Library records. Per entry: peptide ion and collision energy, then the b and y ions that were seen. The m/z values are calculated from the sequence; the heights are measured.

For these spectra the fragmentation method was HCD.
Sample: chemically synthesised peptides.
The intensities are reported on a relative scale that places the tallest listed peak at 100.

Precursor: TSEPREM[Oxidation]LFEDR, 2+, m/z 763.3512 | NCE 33
175.119	100	y1
189.087	10	b2
318.130	9	b3
571.283	7	b5
679.341	8	y5
700.326	7	b6
1351.583	7	b11

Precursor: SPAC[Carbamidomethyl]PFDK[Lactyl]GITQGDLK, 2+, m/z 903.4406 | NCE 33
147.113	44	y1
185.092	68	b2
256.129	100	b3
260.197	49	y2
375.224	15	y3
432.245	17	y4
560.304	16	y5
661.352	45	y6
831.457	39	y8
1031.573	28	y9
1032.446	51	b9
1146.600	25	y10
1293.668	15	y11
1390.721	44	y12

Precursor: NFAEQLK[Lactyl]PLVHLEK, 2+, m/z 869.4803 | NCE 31
147.113	88	y1
262.119	100	b2
276.155	17	y2
333.156	71	b3
389.239	38	y3
462.198	25	b4
518.313	11	y8^2
526.298	75	y4
590.257	19	b5
625.367	15	y5
703.341	5	b6
835.504	65	y7
903.457	8	b7
1035.620	41	y8
1148.704	16	y9
1276.762	26	y10
1349.721	8	b11
1405.805	17	y11

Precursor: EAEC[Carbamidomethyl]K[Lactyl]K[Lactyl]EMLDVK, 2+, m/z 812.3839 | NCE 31
147.113	100	y1
201.087	6	b2
246.181	11	y2
361.208	11	y3
474.292	5	y4
490.160	1	b4
567.807	1	y8^2
575.741	1	b8^2
689.797	2	b10^2
734.375	7	y6
739.331	1	b11^2
934.491	8	y7
1019.435	1	b7
1134.608	4	y8

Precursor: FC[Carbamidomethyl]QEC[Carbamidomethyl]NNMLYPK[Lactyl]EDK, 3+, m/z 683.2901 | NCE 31
147.113	23	y1
262.140	15	y2
344.679	12	y5^2
391.182	5	y3
426.211	5	y6^2
548.273	5	y8^2
591.298	15	y4
688.351	100	y5
839.281	3	b6
851.415	45	y6
953.324	2	b7
964.499	19	y7
1095.539	1	y8
1209.582	1	y9
1483.656	1	y11

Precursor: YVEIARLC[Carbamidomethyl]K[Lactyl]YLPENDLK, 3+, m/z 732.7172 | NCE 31
147.113	12	y1
260.197	14	y2
375.224	6	y3
392.182	2	b3
423.248	1	b7^2
489.267	9	y4
496.258	1	y8^2
505.266	1	b4
576.303	1	b5
596.316	2	y9^2
618.309	8	y5
684.853	2	b10^2
715.362	100	y6
732.404	2	b6
828.446	33	y7
991.509	37	y8
1005.519	1	b8
1191.626	28	y9

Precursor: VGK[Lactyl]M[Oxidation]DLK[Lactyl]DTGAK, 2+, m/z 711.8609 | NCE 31
147.113	37	y1
218.150	25	y2
275.171	43	y3
357.213	71	b3
376.219	97	y4
491.246	58	y5
504.249	33	b4
524.255	9	b8^2
533.758	17	y9^2
574.779	69	b9^2
603.290	17	b10^2
619.276	24	b5
633.816	76	y10^2
638.808	2	b11^2
662.327	13	y11^2
691.362	59	y6
732.360	4	b6
804.446	29	y7
919.473	62	y8
1066.509	100	y9
1148.550	25	b9
1323.646	20	y11

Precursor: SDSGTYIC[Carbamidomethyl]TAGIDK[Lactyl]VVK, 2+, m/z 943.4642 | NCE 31
147.113	41	y1
203.066	35	b2
246.181	36	y2
290.098	22	b3
345.250	29	y3
347.120	21	b4
448.167	42	b5
545.366	29	y4
611.231	32	b6
660.393	58	y5
719.884	3	y12^2
724.315	12	b7
773.477	27	y6
798.919	1	y14^2
830.498	100	y7
899.948	8	y16^2
901.535	82	y8
1002.583	79	y9
1113.452	6	b11
1596.830	4	y14

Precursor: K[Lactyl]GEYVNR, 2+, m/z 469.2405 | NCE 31
175.119	28	y1
258.145	22	b2
289.162	21	y2
369.182	3	y6^2
382.185	1	b6^2
387.187	25	b3
388.230	11	y3
550.251	5	b4
551.294	36	y4
680.336	41	y5
737.358	100	y6